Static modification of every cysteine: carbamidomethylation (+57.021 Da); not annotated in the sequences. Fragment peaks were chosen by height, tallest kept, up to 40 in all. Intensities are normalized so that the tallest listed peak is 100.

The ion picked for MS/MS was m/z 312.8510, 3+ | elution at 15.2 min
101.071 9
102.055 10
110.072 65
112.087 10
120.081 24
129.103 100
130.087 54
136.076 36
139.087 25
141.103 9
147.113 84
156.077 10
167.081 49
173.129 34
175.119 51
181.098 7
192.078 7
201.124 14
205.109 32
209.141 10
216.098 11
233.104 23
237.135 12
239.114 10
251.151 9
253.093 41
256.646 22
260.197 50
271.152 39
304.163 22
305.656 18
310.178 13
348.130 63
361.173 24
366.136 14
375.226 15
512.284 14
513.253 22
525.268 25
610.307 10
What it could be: {"RNPATHLK": "probable"}
Theoretical neutral mass: 935.5301 Da
Mass error: +1.1 ppm
Share of listed intensity explained: 37%
Backbone bonds with an ion: 3 of 7
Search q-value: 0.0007
Measured neutral mass: 935.531 Da
Ion assignments: 110.072 -> H immonium; 112.087 -> R-NH3 immonium; 129.103 -> y1-H2O+; 130.087 -> y1-NH3+; 147.113 -> y1+; 260.197 -> y2+; 271.152 -> b2+

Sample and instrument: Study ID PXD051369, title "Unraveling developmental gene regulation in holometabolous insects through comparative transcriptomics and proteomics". Biological source: Bombyx mori. Peptides were produced with trypsin as the protease. Precursors were fragmented using HCD; instrument: Orbitrap Exploris 480.